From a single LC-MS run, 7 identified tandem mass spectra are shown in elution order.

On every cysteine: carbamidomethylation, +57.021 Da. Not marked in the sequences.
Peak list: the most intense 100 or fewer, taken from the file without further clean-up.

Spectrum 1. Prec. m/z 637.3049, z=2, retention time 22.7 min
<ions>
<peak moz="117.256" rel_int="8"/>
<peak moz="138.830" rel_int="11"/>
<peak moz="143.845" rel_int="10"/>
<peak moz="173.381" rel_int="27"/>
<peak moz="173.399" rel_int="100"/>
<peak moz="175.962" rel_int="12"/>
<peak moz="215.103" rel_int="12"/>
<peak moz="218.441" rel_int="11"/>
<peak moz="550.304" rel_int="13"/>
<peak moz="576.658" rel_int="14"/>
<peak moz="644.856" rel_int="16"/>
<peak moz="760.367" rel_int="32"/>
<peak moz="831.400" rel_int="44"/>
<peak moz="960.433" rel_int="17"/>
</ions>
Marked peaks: y7 760.367 | y8 +A 831.400 | y9 +E 960.433 | b2 +VD 215.103
Interpretation: VDVEAGGNLEDR
Probability: 0.90
Could also be: none in contention

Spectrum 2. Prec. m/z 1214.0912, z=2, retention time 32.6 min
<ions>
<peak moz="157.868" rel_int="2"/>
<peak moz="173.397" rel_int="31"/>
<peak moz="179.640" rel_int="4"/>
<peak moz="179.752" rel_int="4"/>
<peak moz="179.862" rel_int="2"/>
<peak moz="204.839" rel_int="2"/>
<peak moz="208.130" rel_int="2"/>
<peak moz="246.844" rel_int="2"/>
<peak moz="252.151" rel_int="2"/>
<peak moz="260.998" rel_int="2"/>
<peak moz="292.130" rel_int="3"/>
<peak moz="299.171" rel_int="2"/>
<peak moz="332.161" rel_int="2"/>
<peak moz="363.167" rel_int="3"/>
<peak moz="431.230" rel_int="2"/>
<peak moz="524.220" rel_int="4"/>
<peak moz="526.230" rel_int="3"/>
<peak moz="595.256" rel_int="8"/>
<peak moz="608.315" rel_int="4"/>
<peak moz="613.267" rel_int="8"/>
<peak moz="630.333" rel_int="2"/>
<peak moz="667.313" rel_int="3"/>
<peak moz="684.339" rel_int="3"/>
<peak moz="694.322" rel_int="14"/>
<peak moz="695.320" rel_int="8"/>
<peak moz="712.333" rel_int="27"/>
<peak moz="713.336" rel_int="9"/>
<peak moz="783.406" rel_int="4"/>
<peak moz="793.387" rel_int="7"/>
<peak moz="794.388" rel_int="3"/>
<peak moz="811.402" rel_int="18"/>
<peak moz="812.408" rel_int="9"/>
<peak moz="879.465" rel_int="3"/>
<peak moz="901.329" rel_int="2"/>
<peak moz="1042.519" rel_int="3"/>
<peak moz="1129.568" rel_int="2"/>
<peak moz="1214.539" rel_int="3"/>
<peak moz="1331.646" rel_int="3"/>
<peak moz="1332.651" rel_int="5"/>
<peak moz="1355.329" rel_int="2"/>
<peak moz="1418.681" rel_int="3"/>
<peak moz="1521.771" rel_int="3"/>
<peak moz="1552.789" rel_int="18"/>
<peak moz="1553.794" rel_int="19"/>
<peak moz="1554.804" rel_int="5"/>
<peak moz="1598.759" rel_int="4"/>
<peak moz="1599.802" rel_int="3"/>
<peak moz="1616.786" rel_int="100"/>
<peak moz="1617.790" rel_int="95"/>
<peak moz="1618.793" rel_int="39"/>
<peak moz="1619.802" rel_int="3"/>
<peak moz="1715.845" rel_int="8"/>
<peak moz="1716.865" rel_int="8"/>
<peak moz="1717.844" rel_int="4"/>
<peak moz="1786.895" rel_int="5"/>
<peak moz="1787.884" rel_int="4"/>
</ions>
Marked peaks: y5 608.315 | y8 +GTI 879.465 | y9 +Y 1042.519 | y10 +S 1129.568 | y12 +TT 1331.646 | y13 +S 1418.681 | y15 +PT 1616.786 | y16 +V 1715.845 | y17 +A 1786.895 | b6 712.333 | b7 +V 811.402 | y3-H2O 363.167 | y4-CH4SO 431.230 | y15-CH4SO 1552.789 | y15-H2O 1598.759 | b3-H2O 332.161 | b6-H2O 694.322 | b7-H2O 793.387 | a6 684.339 | a7 783.406 | int YQ 292.130 | int QAV 299.171 | int YYQA 526.230 | b6-H2O 13C 695.320 | b6 13C 713.336 | b7-H2O 13C 794.388 | b7 13C 812.408 | y12 13C 1332.651 | y15-CH4SO 13C 1553.794 | y15-CH4SO 13C2 1554.804 | y15 13C 1617.790 | y15 13C2 1618.793 | y15 13C3 1619.802 | y17 13C 1787.884
Interpretation: VSYYQAVPTSTTSYGTIINSM(+15.99)K
Probability: 0.90
Could also be: none in contention

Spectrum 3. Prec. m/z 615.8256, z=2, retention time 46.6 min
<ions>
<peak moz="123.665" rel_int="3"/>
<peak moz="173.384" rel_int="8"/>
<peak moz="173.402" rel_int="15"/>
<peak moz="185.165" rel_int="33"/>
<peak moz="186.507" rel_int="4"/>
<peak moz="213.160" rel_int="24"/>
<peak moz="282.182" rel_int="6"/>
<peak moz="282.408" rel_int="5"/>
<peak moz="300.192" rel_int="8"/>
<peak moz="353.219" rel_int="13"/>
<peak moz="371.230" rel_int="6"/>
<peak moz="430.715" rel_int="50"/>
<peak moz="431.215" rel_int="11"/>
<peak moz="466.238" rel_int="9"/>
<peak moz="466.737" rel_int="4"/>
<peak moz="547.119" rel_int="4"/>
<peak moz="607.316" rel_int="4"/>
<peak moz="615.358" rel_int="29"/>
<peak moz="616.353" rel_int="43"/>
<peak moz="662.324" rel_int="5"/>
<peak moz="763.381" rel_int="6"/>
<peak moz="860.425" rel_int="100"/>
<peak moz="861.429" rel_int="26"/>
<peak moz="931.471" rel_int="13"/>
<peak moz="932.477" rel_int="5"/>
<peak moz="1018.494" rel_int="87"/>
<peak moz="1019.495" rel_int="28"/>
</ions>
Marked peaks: y6 662.324 | y8 +PT 860.425 | y8++ 430.715 | y9 +A 931.471 | y9++ 466.238 | y10 +S 1018.494 | b2 +LV 213.160 | b3 +S 300.192 | b4 +A 371.230 | b3-H2O 282.182 | b4-H2O 353.219 | a2 185.165 | p-NH3++ 607.316 | y8++ 13C 431.215 | y9++ 13C 466.737 | y8 13C 861.429 | y9 13C 932.477 | y10 13C 1019.495
Interpretation: LVSAPTNTGTNR
Probability: 0.90
Could also be: none in contention

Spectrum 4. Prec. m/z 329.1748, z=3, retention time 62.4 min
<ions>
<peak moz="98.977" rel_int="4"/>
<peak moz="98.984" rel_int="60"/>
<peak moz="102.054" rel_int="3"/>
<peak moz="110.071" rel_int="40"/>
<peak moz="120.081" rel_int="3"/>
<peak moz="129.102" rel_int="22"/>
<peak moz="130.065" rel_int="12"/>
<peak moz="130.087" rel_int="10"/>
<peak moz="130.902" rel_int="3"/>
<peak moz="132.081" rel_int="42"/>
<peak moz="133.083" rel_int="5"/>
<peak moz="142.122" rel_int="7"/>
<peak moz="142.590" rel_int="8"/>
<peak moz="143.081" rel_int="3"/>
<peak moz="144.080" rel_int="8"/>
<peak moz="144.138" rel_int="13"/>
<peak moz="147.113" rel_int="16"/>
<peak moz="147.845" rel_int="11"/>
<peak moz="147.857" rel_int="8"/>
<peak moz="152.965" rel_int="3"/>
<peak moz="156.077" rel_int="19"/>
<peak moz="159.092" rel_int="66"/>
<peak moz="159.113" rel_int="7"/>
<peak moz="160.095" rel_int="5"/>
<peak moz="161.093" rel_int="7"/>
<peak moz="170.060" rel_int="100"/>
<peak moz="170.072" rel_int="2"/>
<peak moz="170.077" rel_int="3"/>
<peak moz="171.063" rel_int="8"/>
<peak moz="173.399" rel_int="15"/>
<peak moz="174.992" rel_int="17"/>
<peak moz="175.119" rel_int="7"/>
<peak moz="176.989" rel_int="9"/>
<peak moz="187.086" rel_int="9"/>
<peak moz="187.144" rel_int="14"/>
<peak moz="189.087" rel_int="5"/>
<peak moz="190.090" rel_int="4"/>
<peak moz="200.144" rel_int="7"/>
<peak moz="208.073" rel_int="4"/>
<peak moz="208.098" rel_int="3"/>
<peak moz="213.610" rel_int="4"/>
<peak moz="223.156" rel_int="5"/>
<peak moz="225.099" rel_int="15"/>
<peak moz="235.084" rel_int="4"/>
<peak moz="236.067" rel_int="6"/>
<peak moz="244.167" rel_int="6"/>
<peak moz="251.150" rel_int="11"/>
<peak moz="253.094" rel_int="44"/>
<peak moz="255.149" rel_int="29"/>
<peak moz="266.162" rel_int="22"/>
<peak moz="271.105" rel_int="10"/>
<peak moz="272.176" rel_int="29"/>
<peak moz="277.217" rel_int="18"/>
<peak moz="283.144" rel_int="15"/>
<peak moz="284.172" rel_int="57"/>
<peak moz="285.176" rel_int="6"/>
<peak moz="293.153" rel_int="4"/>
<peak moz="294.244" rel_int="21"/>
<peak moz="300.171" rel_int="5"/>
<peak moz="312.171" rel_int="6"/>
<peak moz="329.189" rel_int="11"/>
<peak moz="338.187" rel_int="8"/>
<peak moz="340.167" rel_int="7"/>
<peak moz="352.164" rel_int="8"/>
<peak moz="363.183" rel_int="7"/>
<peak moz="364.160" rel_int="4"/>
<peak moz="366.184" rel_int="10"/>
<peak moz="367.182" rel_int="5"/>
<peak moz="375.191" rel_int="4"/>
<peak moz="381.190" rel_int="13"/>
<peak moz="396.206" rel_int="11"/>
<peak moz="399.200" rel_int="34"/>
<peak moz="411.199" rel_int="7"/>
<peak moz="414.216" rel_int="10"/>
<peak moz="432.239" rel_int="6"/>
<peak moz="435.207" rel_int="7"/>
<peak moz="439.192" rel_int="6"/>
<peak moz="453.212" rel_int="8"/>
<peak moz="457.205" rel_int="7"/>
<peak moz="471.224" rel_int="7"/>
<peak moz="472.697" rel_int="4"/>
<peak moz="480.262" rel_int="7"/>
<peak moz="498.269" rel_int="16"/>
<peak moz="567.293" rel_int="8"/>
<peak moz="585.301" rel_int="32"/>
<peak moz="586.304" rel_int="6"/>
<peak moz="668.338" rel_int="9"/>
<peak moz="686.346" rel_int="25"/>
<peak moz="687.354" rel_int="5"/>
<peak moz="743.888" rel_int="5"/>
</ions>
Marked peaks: y1 +K 147.113 | y2 +H 284.172 | y2++ 142.590 | y3 +D 399.200 | y4 +V 498.269 | y5 +S 585.301 | y5++ 293.153 | y6 +T 686.346 | b2 +WI 300.171 | y1-H2O 129.102 | y1-NH3 130.087 | y2-H2O 266.162 | y3-H2O 381.190 | y4-H2O 480.262 | y5-H2O 567.293 | y6-H2O 668.338 | b7-H2O++ 411.199 | a2 272.176 | int VDH 352.164 | int SVDH 439.192 | H immonium 110.071 | W immonium 159.092 | W immonium 13C 160.095 | y2 13C 285.176 | y5 13C 586.304 | y6 13C 687.354
Interpretation: WITSVDHK
Probability: 0.99
Could also be: none in contention

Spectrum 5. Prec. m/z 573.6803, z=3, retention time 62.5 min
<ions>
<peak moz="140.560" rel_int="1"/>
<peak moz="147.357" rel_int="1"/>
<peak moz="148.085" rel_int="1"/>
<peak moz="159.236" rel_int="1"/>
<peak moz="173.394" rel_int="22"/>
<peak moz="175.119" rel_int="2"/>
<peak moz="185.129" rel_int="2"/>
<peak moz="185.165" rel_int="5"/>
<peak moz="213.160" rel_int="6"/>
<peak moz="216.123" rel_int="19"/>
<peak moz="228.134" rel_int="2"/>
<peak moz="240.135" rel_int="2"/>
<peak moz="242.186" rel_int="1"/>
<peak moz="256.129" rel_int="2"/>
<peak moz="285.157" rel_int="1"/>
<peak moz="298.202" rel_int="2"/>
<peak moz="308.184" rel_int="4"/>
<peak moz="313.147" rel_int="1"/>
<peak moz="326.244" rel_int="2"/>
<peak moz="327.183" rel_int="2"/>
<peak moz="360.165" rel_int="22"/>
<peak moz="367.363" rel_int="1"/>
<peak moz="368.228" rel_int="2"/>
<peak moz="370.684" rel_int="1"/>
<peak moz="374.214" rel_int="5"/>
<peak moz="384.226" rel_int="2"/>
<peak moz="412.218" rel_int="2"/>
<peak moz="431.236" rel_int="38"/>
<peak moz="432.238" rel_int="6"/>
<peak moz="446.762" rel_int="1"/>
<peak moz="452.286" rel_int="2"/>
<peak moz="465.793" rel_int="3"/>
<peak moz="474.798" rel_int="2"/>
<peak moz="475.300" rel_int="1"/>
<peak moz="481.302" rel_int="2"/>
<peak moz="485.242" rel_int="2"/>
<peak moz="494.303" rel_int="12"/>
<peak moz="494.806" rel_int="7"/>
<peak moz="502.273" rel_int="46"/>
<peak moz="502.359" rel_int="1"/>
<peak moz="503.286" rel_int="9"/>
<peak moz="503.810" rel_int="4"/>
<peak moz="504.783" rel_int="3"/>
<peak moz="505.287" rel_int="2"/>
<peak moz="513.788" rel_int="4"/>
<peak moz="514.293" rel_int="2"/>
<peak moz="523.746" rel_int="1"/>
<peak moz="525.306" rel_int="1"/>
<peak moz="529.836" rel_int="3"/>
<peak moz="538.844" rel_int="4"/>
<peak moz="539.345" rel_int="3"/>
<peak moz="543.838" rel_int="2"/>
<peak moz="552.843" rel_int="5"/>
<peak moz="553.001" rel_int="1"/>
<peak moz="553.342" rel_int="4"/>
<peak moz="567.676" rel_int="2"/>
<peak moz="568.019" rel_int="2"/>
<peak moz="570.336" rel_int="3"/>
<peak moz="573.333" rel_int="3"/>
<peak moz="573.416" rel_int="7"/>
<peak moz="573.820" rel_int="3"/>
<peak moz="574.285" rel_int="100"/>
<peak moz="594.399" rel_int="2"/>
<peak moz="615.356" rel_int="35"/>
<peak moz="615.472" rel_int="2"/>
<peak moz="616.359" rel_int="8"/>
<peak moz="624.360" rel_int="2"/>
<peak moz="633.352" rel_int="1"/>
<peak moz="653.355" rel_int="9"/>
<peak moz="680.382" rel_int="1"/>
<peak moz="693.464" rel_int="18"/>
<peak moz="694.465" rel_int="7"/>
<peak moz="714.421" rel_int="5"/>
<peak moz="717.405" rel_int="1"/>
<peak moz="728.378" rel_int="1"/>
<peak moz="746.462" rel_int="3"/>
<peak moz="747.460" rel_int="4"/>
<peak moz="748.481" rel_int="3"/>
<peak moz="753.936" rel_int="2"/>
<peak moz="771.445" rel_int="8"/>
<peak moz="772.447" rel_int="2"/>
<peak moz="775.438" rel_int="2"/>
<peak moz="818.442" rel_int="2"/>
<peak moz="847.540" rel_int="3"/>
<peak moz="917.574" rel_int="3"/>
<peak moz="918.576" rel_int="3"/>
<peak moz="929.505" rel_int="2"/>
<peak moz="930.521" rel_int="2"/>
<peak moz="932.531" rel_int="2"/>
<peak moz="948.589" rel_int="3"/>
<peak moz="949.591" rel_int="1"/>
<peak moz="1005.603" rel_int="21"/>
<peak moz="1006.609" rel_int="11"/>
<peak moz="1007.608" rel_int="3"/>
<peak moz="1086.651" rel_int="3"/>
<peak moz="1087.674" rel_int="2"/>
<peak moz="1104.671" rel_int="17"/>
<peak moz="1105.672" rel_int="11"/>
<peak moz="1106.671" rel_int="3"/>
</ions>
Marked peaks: y1 +R 175.119 | y4 +GAA 374.214 | y5 +G 431.236 | y5++ 216.123 | y6 +A 502.273 | y7 +I 615.356 | y7++ 308.184 | y8 +V 714.421 | y9 +G 771.445 | y12++ +PGT 513.788 | y15++ +PAA 633.352 | y17++ +LK 753.936 | b2 +VL 213.160 | b3 +L 326.244 | b7 693.464 | b9 +PG 847.540 | b10 +T 948.589 | b10++ 474.798 | b11 +G 1005.603 | b12 +V 1104.671 | b12++ 552.843 | y6-NH3 485.242 | y12-H2O++ 504.783 | b10-H2O++ 465.793 | b11-H2O++ 494.303 | b12-H2O++ 543.838 | a2 185.165 | p-H2O+++ 567.676 | int IA 185.129 | int PAA 240.135 | int LK 242.186 | int PGT 256.129 | int KPAA 368.228 | int PGTGV 412.218 | int PGTGVI 525.306 | y5 13C 432.238 | b10++ 13C 475.300 | b11-H2O++ 13C 494.806 | y12-H2O++ 13C 505.287 | y12++ 13C 514.293 | b12++ 13C 553.342 | y7 13C 616.359 | b7 13C 694.465 | y9 13C 772.447 | b10 13C 949.591 | b11 13C 1006.609 | b11 13C2 1007.608 | b12 13C 1105.672 | b12 13C2 1106.671
Interpretation: VLLKPAAPGTGVIAGGAAR
Probability: 0.99
Could also be: none in contention

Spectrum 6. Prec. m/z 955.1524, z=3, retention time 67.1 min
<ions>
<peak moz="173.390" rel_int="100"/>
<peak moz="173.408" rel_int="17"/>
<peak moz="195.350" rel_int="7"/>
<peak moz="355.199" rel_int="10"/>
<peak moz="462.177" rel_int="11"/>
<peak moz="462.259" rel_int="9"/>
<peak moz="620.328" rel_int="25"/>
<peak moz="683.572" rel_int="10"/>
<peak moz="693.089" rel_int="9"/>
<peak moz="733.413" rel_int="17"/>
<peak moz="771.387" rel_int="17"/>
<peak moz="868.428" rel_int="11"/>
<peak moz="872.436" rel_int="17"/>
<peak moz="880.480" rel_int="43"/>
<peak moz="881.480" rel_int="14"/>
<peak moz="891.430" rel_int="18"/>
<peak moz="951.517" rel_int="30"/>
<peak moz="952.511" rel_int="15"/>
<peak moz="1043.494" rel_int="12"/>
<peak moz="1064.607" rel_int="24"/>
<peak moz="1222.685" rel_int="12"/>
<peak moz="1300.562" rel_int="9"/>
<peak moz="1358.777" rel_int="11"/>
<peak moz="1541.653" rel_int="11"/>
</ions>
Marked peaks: y4 462.259 | y6 +SA 620.328 | y7 +L 733.413 | y8 +F 880.480 | y9 +A 951.517 | y10 +L 1064.607 | y12 +SA 1222.685 | b8 771.387 | b9 +T 872.436 | b4-H2O 355.199 | y8 13C 881.480
Interpretation: TASLPDSVTPDELSVESALAFLSASEVK
Probability: 0.90
Could also be: none in contention

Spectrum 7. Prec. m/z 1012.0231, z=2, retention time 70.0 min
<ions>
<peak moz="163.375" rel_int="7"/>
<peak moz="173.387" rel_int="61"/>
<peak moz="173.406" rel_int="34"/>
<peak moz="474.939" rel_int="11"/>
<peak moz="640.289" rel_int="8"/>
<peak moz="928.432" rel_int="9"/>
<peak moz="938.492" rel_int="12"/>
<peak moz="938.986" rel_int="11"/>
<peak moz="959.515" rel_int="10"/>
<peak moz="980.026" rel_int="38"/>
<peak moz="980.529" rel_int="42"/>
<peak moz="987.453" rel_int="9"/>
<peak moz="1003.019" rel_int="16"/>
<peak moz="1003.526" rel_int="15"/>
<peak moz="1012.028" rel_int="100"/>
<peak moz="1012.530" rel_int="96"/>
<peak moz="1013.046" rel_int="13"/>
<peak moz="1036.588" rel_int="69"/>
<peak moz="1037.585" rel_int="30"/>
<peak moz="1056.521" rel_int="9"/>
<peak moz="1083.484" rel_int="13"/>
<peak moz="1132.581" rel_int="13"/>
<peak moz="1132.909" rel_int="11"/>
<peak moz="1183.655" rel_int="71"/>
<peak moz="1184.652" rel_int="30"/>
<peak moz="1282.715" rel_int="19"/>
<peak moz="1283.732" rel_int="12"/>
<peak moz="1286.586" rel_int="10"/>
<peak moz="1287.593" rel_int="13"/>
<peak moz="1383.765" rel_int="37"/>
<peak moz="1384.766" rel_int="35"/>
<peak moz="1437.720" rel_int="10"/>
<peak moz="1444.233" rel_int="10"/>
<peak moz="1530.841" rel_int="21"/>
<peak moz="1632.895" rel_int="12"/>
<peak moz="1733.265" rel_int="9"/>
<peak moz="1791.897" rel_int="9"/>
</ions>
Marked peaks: y9 1036.588 | y10 +F 1183.655 | y11 +V 1282.715 | y12 +T 1383.765 | y13 +F 1530.841 | y16++ +PM(+15.99)T 938.492 | b5 640.289 | b8 +TVF 987.453 | p-CH4SO++ 980.026 | p-H2O++ 1003.019 | p++ 1012.028 | y16++ 13C 938.986 | p-CH4SO++ 13C 980.529 | p-H2O++ 13C 1003.526 | p++ 13C 1012.530 | y9 13C 1037.585 | y10 13C 1184.652 | y12 13C 1384.766
Interpretation: FPM(+15.99)TFTVFPGQLFSLFK
Probability: 0.90
Could also be: none in contention

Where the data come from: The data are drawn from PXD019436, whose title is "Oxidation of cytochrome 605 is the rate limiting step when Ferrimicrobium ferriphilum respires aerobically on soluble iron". organism=Ferrimicrobium acidiphilum DSM 19497. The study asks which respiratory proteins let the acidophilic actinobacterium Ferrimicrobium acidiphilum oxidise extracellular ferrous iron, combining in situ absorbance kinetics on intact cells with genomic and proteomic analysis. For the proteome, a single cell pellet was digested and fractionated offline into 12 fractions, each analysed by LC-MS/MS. Recorded for this sample: run type: fraction series; strain: DSM 19497; material: cells; fraction: basic reverse phase fraction 01. Peptides were produced with trypsin as the protease. The fragmentation method was HCD, and the measurements were made on Orbitrap Fusion.